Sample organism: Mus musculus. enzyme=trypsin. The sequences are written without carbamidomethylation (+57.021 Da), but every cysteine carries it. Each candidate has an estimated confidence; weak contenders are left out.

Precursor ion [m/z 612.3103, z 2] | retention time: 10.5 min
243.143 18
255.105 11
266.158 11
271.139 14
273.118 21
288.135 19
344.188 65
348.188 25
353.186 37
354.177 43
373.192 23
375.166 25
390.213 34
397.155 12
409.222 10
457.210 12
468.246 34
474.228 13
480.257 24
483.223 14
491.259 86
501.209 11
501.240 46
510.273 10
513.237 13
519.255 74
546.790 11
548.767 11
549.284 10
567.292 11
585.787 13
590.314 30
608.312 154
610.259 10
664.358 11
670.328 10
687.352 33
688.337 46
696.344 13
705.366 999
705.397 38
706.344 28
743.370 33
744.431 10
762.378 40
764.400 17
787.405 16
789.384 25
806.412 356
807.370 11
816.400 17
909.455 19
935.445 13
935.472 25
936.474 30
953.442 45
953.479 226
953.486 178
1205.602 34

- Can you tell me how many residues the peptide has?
  Peptide length = 13 residues.

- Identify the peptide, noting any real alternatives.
  GGGVFTPGAAFSR, near certain

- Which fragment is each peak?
  a4 = 243.14, b4 = 271.14, y7-H2O²⁺ = 344.19, y7²⁺ = 353.19, y3 = 409.22, y9-H2O²⁺ = 468.25, y4 = 480.26, a6 = 491.26, b6-H2O = 501.24, b6 = 519.26, y6 = 608.31, y7-H2O = 687.35, y7-NH3 = 688.34, y7 = 705.37, y8-NH3 = 789.38, y8 = 806.41, y9-H2O = 935.47, y9-H2O 13C = 936.47, y9 = 953.49

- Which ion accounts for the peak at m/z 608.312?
  m/z 608.312 is y6: the last 6 residues (GAAFSR), charge 1+.

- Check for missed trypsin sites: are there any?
  None present.

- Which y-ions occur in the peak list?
  y3, y4, y6, y7, y8 and y9.

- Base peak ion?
  The ion at m/z 705.366 is y7, corresponding to the last 7 residues (PGAAFSR), charge 1+.